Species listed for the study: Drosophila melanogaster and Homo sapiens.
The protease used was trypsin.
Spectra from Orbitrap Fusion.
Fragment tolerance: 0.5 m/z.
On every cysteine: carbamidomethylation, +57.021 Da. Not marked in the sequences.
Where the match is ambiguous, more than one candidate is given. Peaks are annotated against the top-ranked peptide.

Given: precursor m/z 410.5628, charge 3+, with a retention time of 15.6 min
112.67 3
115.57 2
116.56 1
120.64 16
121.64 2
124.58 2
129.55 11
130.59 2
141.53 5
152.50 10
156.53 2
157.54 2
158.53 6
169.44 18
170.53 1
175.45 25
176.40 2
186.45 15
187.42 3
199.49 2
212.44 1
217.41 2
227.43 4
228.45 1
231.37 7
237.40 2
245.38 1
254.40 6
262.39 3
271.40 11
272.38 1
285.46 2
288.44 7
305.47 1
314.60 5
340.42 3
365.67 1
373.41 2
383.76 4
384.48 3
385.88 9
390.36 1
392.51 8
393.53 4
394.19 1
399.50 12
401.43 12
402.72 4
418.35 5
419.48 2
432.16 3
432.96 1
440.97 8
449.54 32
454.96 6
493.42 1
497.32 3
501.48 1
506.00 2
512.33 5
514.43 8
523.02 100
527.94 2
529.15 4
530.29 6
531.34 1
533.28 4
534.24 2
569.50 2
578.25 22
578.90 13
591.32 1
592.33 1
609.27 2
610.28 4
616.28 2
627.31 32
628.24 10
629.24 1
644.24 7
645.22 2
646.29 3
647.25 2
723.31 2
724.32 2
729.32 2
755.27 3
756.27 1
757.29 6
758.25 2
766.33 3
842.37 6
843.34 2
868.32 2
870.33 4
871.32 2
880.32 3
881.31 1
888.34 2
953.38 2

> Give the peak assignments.
m/z 175.45: y1+
m/z 186.45: b2+
m/z 271.40: y2-NH3+
m/z 288.44: y2+
m/z 314.60: y5++
m/z 385.88: y9-H2O+++
m/z 392.51: y6++
m/z 401.43: y3+
m/z 449.54: y7++
m/z 523.02: y8++
m/z 578.25: y9-H2O++
m/z 627.31: y5+
m/z 628.24: y5+ isotope

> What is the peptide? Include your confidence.
GQFNRPELLR (confidence 0.99)

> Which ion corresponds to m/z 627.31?
m/z: 627.31 | Ion: y5+ | Description: the last 5 residues (PELLR), charge 1+

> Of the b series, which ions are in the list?
b2.

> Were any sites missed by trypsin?
None were missed.

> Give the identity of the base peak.
m/z 523.02 is y8++: the last 8 residues (FNRPELLR), charge 2+.